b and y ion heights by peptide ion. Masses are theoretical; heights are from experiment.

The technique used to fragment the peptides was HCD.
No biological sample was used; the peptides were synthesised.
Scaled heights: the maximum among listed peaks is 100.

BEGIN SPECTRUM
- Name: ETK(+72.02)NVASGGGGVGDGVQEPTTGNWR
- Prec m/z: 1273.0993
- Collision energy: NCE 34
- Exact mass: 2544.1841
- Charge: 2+
Mz=175.119 | h=12 | ion=y1,
Mz=361.198 | h=7 | ion=y2,
Mz=431.214 | h=11 | ion=b3,
Mz=532.263 | h=20 | ion=y4,
Mz=545.257 | h=6 | ion=b4,
Mz=633.310 | h=11 | ion=y5,
Mz=644.325 | h=7 | ion=b5,
Mz=680.318 | h=6 | ion=y12²⁺,
Mz=831.411 | h=100 | ion=y7,
Mz=960.453 | h=26 | ion=y8,
Mz=1088.512 | h=25 | ion=y9,
Mz=1187.580 | h=6 | ion=y10,
Mz=1244.602 | h=49 | ion=y11,
Mz=1359.629 | h=6 | ion=y12,
Mz=1416.650 | h=30 | ion=y13,
Mz=1515.719 | h=9 | ion=y14,
Mz=1629.762 | h=8 | ion=y16,
Mz=1686.783 | h=12 | ion=y17,
Mz=1743.804 | h=16 | ion=y18,
Mz=1830.837 | h=16 | ion=y19,
Mz=1901.874 | h=16 | ion=y20
END SPECTRUM

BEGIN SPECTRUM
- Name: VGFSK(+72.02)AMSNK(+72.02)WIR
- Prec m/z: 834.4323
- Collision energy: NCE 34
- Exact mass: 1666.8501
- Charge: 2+
Mz=157.097 | h=5 | ion=b2,
Mz=175.119 | h=34 | ion=y1,
Mz=288.203 | h=9 | ion=y2,
Mz=304.166 | h=5 | ion=b3,
Mz=391.198 | h=3 | ion=b4,
Mz=474.282 | h=11 | ion=y3,
Mz=591.314 | h=3 | ion=b5,
Mz=662.351 | h=3 | ion=b6,
Mz=674.398 | h=5 | ion=y4,
Mz=788.441 | h=13 | ion=y5,
Mz=875.473 | h=44 | ion=y6,
Mz=880.423 | h=2 | ion=b8,
Mz=1006.514 | h=63 | ion=y7,
Mz=1077.551 | h=100 | ion=y8,
Mz=1277.667 | h=24 | ion=y9,
Mz=1364.699 | h=24 | ion=y10,
Mz=1568.789 | h=3 | ion=y12
END SPECTRUM

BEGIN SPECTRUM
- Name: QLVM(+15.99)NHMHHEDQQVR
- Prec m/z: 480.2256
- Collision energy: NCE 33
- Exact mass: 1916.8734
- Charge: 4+
Mz=175.119 | h=71 | ion=y1,
Mz=274.187 | h=26 | ion=y2,
Mz=456.220 | h=100 | ion=y7²⁺,
Mz=526.561 | h=38 | ion=y12³⁺,
Mz=530.305 | h=71 | ion=y4,
Mz=590.270 | h=47 | ion=y9²⁺,
Mz=645.331 | h=84 | ion=y5,
Mz=715.821 | h=34 | ion=y11²⁺,
Mz=774.374 | h=63 | ion=y6,
Mz=911.433 | h=42 | ion=y7
END SPECTRUM

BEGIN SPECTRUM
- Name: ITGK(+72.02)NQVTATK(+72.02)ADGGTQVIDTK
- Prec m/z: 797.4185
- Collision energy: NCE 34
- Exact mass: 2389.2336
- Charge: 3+
Mz=147.113 | h=41 | ion=y1,
Mz=215.139 | h=27 | ion=b2,
Mz=248.160 | h=76 | ion=y2,
Mz=272.160 | h=19 | ion=b3,
Mz=363.187 | h=66 | ion=y3,
Mz=407.227 | h=13 | ion=b7²⁺,
Mz=472.277 | h=15 | ion=b4,
Mz=476.271 | h=42 | ion=y4,
Mz=575.340 | h=35 | ion=y5,
Mz=586.320 | h=13 | ion=b5,
Mz=714.378 | h=41 | ion=b6,
Mz=804.446 | h=19 | ion=y7,
Mz=813.446 | h=33 | ion=b7,
Mz=861.468 | h=24 | ion=y8,
Mz=914.494 | h=17 | ion=b8,
Mz=918.489 | h=76 | ion=y9,
Mz=985.531 | h=29 | ion=b9,
Mz=1033.516 | h=100 | ion=y10,
Mz=1104.553 | h=97 | ion=y11,
Mz=1304.669 | h=18 | ion=y12,
Mz=1405.717 | h=11 | ion=y13
END SPECTRUM

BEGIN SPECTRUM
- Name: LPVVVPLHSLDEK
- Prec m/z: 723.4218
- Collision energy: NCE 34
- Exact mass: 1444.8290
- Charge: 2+
Mz=147.113 | h=8 | ion=y1,
Mz=211.144 | h=28 | ion=b2,
Mz=276.155 | h=10 | ion=y2,
Mz=310.213 | h=24 | ion=b3,
Mz=391.182 | h=3 | ion=y3,
Mz=409.281 | h=24 | ion=b4,
Mz=469.751 | h=7 | ion=y8²⁺,
Mz=504.266 | h=7 | ion=y4,
Mz=508.349 | h=6 | ion=b5,
Mz=519.285 | h=2 | ion=y9²⁺,
Mz=568.819 | h=1 | ion=y10²⁺,
Mz=591.298 | h=10 | ion=y5,
Mz=605.402 | h=1 | ion=b6,
Mz=618.353 | h=1 | ion=y11²⁺,
Mz=666.880 | h=9 | ion=y12²⁺,
Mz=728.357 | h=14 | ion=y6,
Mz=841.441 | h=5 | ion=y7,
Mz=938.494 | h=100 | ion=y8,
Mz=1037.563 | h=31 | ion=y9,
Mz=1136.631 | h=26 | ion=y10,
Mz=1170.688 | h=2 | ion=b11,
Mz=1235.699 | h=15 | ion=y11,
Mz=1332.752 | h=3 | ion=y12
END SPECTRUM

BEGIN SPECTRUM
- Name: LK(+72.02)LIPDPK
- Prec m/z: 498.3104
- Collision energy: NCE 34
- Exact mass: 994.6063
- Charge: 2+
Mz=147.113 | h=12 | ion=y1,
Mz=244.166 | h=100 | ion=y2,
Mz=314.207 | h=50 | ion=b2,
Mz=359.193 | h=2 | ion=y3,
Mz=427.292 | h=48 | ion=b3,
Mz=441.768 | h=1 | ion=y7²⁺,
Mz=456.245 | h=27 | ion=y4,
Mz=540.376 | h=6 | ion=b4,
Mz=569.329 | h=8 | ion=y5,
Mz=682.413 | h=16 | ion=y6,
Mz=882.529 | h=5 | ion=y7
END SPECTRUM

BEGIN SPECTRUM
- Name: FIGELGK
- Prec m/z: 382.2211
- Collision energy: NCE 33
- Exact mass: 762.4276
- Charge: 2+
Mz=147.113 | h=38 | ion=y1,
Mz=204.134 | h=80 | ion=y2,
Mz=261.160 | h=27 | ion=b2,
Mz=317.218 | h=59 | ion=y3,
Mz=446.261 | h=7 | ion=y4,
Mz=503.282 | h=100 | ion=y5,
Mz=616.366 | h=24 | ion=y6
END SPECTRUM

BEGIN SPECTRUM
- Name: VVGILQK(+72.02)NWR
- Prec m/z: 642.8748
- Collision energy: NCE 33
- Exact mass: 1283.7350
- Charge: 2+
Mz=175.119 | h=15 | ion=y1,
Mz=199.144 | h=23 | ion=b2,
Mz=256.166 | h=37 | ion=b3,
Mz=361.198 | h=4 | ion=y2,
Mz=369.250 | h=4 | ion=b4,
Mz=402.212 | h=4 | ion=y5²⁺,
Mz=458.754 | h=8 | ion=y6²⁺,
Mz=475.241 | h=10 | ion=y3,
Mz=675.357 | h=24 | ion=y4,
Mz=803.416 | h=46 | ion=y5,
Mz=916.500 | h=74 | ion=y6,
Mz=1029.584 | h=9 | ion=y7,
Mz=1086.605 | h=100 | ion=y8,
Mz=1185.674 | h=5 | ion=y9
END SPECTRUM

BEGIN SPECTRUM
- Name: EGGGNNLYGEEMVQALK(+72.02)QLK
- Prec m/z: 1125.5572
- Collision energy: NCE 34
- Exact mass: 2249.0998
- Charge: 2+
Mz=147.113 | h=41 | ion=y1,
Mz=260.197 | h=43 | ion=y2,
Mz=388.255 | h=43 | ion=y3,
Mz=415.157 | h=24 | ion=b5,
Mz=588.372 | h=100 | ion=y4,
Mz=701.456 | h=50 | ion=y5,
Mz=772.493 | h=53 | ion=y6,
Mz=805.348 | h=18 | ion=b8,
Mz=900.551 | h=45 | ion=y7,
Mz=999.620 | h=34 | ion=y8,
Mz=1130.660 | h=32 | ion=y9,
Mz=1445.767 | h=59 | ion=y12,
Mz=1608.830 | h=40 | ion=y13
END SPECTRUM

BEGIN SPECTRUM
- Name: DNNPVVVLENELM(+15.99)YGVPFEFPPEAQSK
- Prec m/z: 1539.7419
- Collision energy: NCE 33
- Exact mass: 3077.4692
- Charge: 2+
Mz=147.113 | h=1 | ion=y1,
Mz=230.077 | h=6 | ion=b2,
Mz=234.145 | h=3 | ion=y2,
Mz=344.120 | h=7 | ion=b3,
Mz=362.203 | h=2 | ion=y3,
Mz=433.241 | h=7 | ion=y4,
Mz=441.173 | h=7 | ion=b4,
Mz=540.241 | h=7 | ion=b5,
Mz=562.283 | h=1 | ion=y5,
Mz=639.310 | h=10 | ion=b6,
Mz=659.336 | h=13 | ion=y6,
Mz=738.378 | h=13 | ion=b7,
Mz=756.389 | h=100 | ion=y7,
Mz=851.462 | h=2 | ion=b8,
Mz=903.457 | h=15 | ion=y8,
Mz=980.505 | h=1 | ion=b9,
Mz=1032.500 | h=3 | ion=y9,
Mz=1179.568 | h=2 | ion=y10,
Mz=1223.590 | h=3 | ion=b11,
Mz=1276.621 | h=31 | ion=y11,
Mz=1375.689 | h=2 | ion=y12,
Mz=1432.711 | h=3 | ion=y13,
Mz=1595.774 | h=1 | ion=y14
END SPECTRUM

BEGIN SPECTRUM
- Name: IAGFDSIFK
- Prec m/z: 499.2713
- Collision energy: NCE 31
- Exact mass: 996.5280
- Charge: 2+
Mz=147.113 | h=33 | ion=y1,
Mz=185.128 | h=68 | ion=b2,
Mz=242.150 | h=16 | ion=b3,
Mz=294.181 | h=46 | ion=y2,
Mz=407.211 | h=5 | ion=y7²⁺,
Mz=407.265 | h=5 | ion=y3,
Mz=494.297 | h=16 | ion=y4,
Mz=504.245 | h=2 | ion=b5,
Mz=591.277 | h=12 | ion=b6,
Mz=609.324 | h=5 | ion=y5,
Mz=704.361 | h=1 | ion=b7,
Mz=756.393 | h=11 | ion=y6,
Mz=813.414 | h=100 | ion=y7,
Mz=851.430 | h=4 | ion=b8,
Mz=884.451 | h=70 | ion=y8
END SPECTRUM

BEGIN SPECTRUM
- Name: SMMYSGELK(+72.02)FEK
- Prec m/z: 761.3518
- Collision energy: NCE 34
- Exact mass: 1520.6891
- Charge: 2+
Mz=147.113 | h=43 | ion=y1,
Mz=219.080 | h=100 | ion=b2,
Mz=276.155 | h=9 | ion=y2,
Mz=350.120 | h=33 | ion=b3,
Mz=423.224 | h=38 | ion=y3,
Mz=623.340 | h=32 | ion=y4,
Mz=736.424 | h=18 | ion=y5,
Mz=922.488 | h=30 | ion=y7,
Mz=1009.520 | h=83 | ion=y8,
Mz=1172.583 | h=47 | ion=y9,
Mz=1303.624 | h=41 | ion=y10
END SPECTRUM